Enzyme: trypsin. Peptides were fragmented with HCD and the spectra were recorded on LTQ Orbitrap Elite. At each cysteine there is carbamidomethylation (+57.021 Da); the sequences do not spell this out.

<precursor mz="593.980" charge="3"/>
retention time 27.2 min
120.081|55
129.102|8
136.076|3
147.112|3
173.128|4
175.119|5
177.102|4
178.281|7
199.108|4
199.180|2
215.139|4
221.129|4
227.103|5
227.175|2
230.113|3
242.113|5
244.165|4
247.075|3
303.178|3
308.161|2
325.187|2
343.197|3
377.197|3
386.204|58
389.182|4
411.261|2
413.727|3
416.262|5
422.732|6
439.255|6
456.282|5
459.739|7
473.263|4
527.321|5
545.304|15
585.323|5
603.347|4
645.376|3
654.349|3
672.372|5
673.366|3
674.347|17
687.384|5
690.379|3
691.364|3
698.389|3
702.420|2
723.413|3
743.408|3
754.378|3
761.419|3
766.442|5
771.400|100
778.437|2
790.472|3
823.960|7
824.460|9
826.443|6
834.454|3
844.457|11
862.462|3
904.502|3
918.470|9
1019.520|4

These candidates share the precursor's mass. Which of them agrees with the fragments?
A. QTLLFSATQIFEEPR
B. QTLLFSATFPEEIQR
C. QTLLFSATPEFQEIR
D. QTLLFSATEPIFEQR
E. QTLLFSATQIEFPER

Which one? B, QTLLFSATFPEEIQR.

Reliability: almost certain
Peak labels:
771.40 → y6+
386.20 → y6++
120.08 → Imm-F
674.35 → y5+
545.30 → y4+
844.46 → b8-H2O+
918.47 → y7+
459.74 → y7++
826.44 → y14++
439.26 → b4-NH3+
175.12 → y1+
416.26 → y3+
672.37 → b6-H2O+
227.10 → PE internal
456.28 → b4+
603.35 → b5+
1019.52 → y8+
215.14 → TL internal
199.11 → PE-CO internal
743.41 → b7-H2O+
343.20 → b3+
303.18 → y2+
754.38 → y6-NH3+
230.11 → b2+
862.46 → b8+
761.42 → b7+
690.38 → b6+
377.20 → y6-H2O++
325.19 → b3-H2O+
199.18 → LL-CO internal
227.18 → LL internal